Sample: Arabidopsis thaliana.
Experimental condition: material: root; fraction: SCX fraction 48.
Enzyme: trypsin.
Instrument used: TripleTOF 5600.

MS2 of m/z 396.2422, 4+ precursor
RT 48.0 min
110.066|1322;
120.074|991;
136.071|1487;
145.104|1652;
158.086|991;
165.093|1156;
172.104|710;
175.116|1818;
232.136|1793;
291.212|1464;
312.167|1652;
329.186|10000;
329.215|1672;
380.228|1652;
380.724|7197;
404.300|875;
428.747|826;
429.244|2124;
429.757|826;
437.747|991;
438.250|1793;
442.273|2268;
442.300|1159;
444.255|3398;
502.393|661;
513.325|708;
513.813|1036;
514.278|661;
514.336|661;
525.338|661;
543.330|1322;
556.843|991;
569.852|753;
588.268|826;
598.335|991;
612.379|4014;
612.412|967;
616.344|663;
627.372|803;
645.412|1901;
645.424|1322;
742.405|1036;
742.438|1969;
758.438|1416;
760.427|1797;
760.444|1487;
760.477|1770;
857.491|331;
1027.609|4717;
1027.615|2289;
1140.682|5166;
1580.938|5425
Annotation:
175.116: y1
232.136: y2
329.186: y3
442.273: y4
612.379: y6
645.412: b3
760.444: b4
380.724: b4++
857.491: b5
429.244: b5++
1027.609: b7
1140.682: b8
627.372: b9++
312.167: y3-NH3
742.438: b4-H2O
502.393: a2
Best candidate: (itraq4)-K(itraq4)IDDPIGLLPGR [99%]
Mods: an iTRAQ 4-plex tag on the N-terminus and an iTRAQ 4-plex tag on K1 | Molecular formula: C66[13C]6H124N18[15N]2O19 | Calculated mass: 1580.9494 Da | Mass error: -6.1 ppm | Backbone bonds with an ion: 9 of 11 | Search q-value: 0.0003 | Neutral mass: 1580.940 Da | Residues the ladder does not order: K1-D3